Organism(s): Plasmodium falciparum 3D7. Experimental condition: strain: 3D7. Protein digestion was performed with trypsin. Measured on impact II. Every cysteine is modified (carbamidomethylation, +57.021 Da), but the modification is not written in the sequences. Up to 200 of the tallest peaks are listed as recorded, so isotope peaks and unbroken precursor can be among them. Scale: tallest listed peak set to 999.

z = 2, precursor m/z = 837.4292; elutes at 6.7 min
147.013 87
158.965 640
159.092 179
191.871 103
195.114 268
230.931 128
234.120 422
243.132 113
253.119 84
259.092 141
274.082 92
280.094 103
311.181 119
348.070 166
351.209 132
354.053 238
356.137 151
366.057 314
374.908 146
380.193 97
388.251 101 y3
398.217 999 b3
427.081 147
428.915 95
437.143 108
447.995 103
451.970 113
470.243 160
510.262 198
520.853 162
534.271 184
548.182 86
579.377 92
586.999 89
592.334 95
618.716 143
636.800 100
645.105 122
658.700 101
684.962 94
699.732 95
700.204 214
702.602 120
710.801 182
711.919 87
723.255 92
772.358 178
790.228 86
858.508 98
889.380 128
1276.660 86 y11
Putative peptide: LFHPEEISSM[Oxidation]VLQK (prob. 0.60); alternatively anything else (prob. 0.40)
Observed mass: 1672.844 Da